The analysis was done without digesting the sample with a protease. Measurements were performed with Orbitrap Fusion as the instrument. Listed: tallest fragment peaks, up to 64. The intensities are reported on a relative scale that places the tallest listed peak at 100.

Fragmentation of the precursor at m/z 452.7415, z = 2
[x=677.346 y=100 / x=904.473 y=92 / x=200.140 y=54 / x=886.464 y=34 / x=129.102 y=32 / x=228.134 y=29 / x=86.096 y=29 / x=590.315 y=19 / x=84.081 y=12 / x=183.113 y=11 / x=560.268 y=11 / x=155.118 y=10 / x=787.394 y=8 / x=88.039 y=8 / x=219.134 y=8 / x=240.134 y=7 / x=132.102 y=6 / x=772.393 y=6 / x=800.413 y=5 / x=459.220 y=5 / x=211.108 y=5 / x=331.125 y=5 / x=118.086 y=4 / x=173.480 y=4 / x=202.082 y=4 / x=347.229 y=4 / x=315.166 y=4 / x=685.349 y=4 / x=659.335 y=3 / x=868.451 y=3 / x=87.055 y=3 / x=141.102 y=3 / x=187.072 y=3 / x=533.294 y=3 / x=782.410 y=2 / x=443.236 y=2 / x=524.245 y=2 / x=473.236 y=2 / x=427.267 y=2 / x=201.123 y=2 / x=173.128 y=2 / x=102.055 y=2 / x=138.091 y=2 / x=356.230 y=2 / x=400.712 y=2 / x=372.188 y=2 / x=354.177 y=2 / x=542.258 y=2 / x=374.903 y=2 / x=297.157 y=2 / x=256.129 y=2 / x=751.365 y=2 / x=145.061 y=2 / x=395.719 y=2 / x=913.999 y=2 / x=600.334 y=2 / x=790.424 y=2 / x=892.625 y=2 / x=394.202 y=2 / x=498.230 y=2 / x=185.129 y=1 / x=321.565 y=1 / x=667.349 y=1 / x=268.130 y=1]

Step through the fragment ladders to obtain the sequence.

Precursor (2+) at m/z 452.7415: neutral mass 903.468 Da.

y series | from C-terminus | start H2O + H+ (19.018):
y1 118.086: +99.068 = V
y2 219.134: +101.048 = T
y3 347.229: +128.095 = K
y ion 533.294: +186.065 = a gap, perhaps W, or A + D, or E + G
y ion 590.315: +57.021 = G
y ion 677.346: +87.031 = S
y ion 790.424: +113.078 = L/I
Last y -> MH+ (whole peptide): 114.05 = N

b fragments, read from the N-terminus, starting with one proton (1.007):
b2 228.134: +227.127 = a gap, perhaps A + R, or L/I + N, or Q + V
b3 315.166: +87.032 = S
b4 372.188: +57.022 = G
b ion 787.394: +415.206 = a stretch that the mass alone does not identify
Taking water and the last b ion from MH+ leaves 99.07 = V

These singly charged ions give only part of the sequence: NLSG<186.065>KTV. Read L as L or I.

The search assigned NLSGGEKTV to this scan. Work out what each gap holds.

The gap of 186.065 is GE, calculated 186.064.
Whole peptide: calculated 903.466 Da, measured 903.468.

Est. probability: 99%
Peak annotations:
m/z 84.08: immonium K-NH3
m/z 86.10: immonium L/I
m/z 87.06: a1
m/z 102.06: immonium E
m/z 118.09: y1
m/z 145.06: int(SG)
m/z 187.07: int(GE)
m/z 200.14: a2
m/z 201.12: y2-H2O
m/z 202.08: int(SGG)
m/z 211.11: b2-NH3
m/z 219.13: y2
m/z 228.13: b2
m/z 297.16: b3-H2O
m/z 315.17: b3
m/z 331.13: int(SGGE)
m/z 347.23: y3
m/z 354.18: b4-H2O
m/z 372.19: b4
m/z 394.20: b8++
m/z 395.72: y8++
m/z 533.29: y5
m/z 590.32: y6
m/z 659.34: y7-H2O
m/z 677.35: y7
m/z 787.39: b8
m/z 790.42: y8
m/z 904.47: precursor